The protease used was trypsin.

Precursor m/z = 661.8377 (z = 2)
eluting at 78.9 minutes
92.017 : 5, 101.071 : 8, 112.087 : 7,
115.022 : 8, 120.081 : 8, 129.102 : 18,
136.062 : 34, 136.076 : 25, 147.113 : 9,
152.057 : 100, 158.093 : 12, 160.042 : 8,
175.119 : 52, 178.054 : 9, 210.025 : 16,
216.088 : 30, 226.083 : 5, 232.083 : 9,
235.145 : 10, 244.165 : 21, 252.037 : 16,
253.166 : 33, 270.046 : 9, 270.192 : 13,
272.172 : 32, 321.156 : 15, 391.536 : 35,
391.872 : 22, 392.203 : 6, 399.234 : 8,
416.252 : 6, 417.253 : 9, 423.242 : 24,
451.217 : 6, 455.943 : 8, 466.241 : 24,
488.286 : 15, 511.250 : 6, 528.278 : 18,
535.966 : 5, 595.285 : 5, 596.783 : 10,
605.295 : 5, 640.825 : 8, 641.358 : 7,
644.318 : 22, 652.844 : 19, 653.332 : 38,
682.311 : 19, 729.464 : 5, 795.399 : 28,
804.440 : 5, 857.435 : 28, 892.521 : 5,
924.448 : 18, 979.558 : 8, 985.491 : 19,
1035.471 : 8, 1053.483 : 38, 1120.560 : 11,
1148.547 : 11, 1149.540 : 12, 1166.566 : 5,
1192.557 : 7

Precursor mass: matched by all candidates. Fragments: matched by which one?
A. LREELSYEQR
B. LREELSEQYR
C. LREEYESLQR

It is B, LREELSEQYR. Number of matched b and y ions: 12 for A, 15 for B and 9 for C.

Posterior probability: 0.99
Interpreted peaks: 175.12 y1, 466.24 y3, 595.29 y4, 682.31 y5, 795.40 y6, 924.45 y7, 1053.48 y8, 605.30 y9++, 270.19 b2, 399.23 b3, 528.28 b4, 641.36 b5, 857.44 b7, 985.49 b8, 1148.55 b9, 158.09 y1-NH3, 321.16 y2-NH3, 1035.47 y8-H2O, 1192.56 y9-NH3, 596.78 y9-NH3++, 253.17 b2-NH3, 511.25 b4-NH3, 1120.56 a9, 653.33 precursor-NH3++, 101.07 imm Q, 112.09 imm R-NH3, 136.08 imm Y, 1149.54 b9 M+1